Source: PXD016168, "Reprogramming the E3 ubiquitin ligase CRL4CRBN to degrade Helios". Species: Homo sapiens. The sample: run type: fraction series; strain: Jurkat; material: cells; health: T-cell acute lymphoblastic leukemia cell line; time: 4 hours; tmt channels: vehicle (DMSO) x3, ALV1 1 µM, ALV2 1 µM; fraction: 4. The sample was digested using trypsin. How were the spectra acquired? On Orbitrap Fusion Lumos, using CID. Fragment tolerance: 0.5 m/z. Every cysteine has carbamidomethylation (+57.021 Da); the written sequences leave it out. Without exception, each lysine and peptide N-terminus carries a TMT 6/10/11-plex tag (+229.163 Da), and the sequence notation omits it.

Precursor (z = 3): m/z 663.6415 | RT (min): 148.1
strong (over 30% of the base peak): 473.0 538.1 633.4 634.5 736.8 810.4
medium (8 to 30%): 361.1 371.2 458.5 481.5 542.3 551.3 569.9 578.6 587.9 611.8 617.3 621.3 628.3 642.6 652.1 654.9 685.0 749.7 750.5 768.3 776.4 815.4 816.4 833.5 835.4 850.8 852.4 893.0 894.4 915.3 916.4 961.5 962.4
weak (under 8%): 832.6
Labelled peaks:
mz,ion
361.1,y3
621.3,y5
768.3,y6
915.3,y7
458.5,y7++
617.3,b3
833.5,b5
961.5,b6
538.1,b7++
685.0,b9++
749.7,b10++
634.5,y10-H2O++
ID: NCISEQLFM(+15.99)EMADR - high, 98%
Modified residues: oxidation on M9
Molecular formula: C79[13C]4H134N21[15N]O28S3
Error: +1.1 ppm
Backbone bonds with an ion: 8 of 13
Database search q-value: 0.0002
Protein's organism: Homo sapiens
Residues whose order the peaks leave open: N1-I3, S4-E5, A12-R14